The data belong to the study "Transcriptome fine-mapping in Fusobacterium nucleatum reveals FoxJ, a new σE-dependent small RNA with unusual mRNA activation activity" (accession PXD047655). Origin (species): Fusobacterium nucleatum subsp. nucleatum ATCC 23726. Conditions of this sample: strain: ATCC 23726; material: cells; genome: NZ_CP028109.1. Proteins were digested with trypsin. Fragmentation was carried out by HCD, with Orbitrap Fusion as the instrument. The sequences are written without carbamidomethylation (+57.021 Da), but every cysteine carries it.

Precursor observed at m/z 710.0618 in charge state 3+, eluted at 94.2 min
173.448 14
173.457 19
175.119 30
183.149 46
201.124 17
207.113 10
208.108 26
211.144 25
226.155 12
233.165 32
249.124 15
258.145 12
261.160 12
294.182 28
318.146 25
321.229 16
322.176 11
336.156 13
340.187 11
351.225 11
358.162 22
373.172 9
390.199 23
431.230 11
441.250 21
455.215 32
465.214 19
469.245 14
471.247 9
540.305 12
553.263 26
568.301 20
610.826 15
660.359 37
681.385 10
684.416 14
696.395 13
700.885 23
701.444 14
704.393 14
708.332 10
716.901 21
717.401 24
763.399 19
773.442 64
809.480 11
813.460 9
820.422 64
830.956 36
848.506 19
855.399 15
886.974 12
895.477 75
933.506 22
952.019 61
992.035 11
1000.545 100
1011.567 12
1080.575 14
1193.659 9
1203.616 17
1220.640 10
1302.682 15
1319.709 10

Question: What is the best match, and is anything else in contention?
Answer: KPLEDIIVFNEEGVTIRR
Chance of being right: 0.99

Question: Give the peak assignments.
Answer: y17^2 (1000.545), y15^2 (895.477), y13^2 (773.442), y16^2 (952.019), internal-PL-28 (183.149), y11^2 (660.359), y14^2 (830.956), internal-PLED (455.215), y1 (175.119), internal-PL (211.144), y12^2 isotope (717.401), internal-LED (358.162), y12^2 (716.901), internal-PLEDI (568.301), y10-17 (1203.616), internal-VT (201.124), b3-18 (321.229), y10^2 (610.826), y11-17 (1302.682), p-17^3 (704.393), y6 (701.444), y6-17 (684.416), b6 (696.395), internal-GVT (258.145), b2 (226.155), b6-17^2 (340.187), y6^2 (351.225), y17-17^2 (992.035), b7 (809.480), y10 (1220.640), internal-PLEDII (681.385), y11 (1319.709), y7-17 (813.460), internal-LEDI (471.247)
Probable second peptide in the scan: QPIFIGPLYNEK, 2+, precursor 709.89. Ions: y3 (390.199), y4 (553.263), y6 (763.399), y7 (820.422), y8 (933.506), y9 (1080.575), y10 (1193.659)